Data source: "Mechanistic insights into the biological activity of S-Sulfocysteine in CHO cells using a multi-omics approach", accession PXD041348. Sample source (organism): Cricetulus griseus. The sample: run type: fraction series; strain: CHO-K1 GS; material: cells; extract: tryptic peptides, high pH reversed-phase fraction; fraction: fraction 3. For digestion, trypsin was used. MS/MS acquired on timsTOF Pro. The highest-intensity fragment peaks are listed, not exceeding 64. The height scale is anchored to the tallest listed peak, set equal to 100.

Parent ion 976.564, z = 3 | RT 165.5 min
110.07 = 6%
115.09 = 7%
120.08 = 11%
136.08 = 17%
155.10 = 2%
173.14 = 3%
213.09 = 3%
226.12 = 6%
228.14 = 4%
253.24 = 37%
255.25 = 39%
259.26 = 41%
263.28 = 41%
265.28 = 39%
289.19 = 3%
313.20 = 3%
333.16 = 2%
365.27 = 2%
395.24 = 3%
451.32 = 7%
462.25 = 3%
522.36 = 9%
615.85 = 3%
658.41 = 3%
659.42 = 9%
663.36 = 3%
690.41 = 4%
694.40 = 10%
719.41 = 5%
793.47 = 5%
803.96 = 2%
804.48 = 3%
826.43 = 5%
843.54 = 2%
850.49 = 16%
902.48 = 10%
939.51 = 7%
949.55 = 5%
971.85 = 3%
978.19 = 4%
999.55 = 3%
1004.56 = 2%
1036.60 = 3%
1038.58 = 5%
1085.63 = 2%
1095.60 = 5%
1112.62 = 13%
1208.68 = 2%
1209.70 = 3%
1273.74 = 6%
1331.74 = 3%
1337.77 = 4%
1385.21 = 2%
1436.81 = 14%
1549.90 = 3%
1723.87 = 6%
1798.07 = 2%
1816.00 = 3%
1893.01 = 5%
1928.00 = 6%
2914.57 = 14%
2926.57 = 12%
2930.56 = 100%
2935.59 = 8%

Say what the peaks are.
y1	451.32
y2	522.36
y4	694.40
y5	793.47
y6	850.49
y7	949.55
y8	1036.60
y10	1208.68
b4	690.41
b6	902.48
b7	999.55
b8	1112.62
b9	1209.70
b11	1436.81
b12	1549.90
y16-H2O	1798.07
b8-NH3	1095.60

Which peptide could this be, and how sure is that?
[+304.2071]-LGQSPDPLPQVIGLTASVGVGDAK[+304.2071], very strong

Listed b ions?
b4, b6, b7, b8, b9, b11 and b12.